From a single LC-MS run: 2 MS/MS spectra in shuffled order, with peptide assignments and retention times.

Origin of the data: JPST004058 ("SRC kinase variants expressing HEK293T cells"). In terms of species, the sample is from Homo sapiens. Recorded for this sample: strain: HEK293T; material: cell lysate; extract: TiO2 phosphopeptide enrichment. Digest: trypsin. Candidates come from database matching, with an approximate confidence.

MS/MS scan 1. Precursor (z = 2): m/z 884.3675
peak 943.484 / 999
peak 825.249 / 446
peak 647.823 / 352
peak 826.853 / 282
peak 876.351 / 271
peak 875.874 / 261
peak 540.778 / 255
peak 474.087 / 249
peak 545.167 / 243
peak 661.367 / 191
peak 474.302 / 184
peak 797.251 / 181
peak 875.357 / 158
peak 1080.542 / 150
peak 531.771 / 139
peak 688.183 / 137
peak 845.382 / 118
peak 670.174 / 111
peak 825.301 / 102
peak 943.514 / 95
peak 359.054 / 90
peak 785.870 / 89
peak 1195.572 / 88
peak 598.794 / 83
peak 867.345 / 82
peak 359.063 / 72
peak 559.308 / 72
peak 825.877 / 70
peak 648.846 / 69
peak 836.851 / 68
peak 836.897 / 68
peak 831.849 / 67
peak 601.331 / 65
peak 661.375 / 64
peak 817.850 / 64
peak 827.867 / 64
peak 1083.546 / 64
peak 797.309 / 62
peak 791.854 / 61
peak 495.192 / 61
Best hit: DY(+79.97)DVDHPGEADSVLR [near certain, 99%]
Interpreted peaks:
mz,ion
474.30,y4
943.48,y9
1080.54,y10
540.78,y10^2
1195.57,y11
647.82,y12^2
826.85,y14^2
359.06,b2
474.09,b3
688.18,b5
825.25,b6
797.31,b14^2
531.77,y10-18^2
817.85,y14-18^2
670.17,b5-18
797.25,a6
875.36,precursor-18^2
RT: 26.8 min

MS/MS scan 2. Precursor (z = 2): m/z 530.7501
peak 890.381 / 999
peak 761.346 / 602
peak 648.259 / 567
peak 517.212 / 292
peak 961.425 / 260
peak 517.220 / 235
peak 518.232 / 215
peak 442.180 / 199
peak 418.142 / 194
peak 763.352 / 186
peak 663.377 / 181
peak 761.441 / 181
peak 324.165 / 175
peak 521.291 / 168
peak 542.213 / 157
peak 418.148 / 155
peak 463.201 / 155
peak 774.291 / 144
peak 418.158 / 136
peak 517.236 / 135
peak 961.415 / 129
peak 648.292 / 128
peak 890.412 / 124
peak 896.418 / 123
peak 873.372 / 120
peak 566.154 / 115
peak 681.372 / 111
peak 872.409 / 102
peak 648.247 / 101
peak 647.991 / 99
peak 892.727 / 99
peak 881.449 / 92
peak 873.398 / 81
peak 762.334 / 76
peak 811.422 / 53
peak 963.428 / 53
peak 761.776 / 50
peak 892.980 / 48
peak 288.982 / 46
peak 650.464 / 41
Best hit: VAELMVY(+79.97)R [near certain, 99%]
Interpreted peaks:
mz,ion
418.15,y2
517.22,y3
648.26,y4
761.35,y5
890.38,y6
961.43,y7
873.37,y6-17
RT: 30.8 min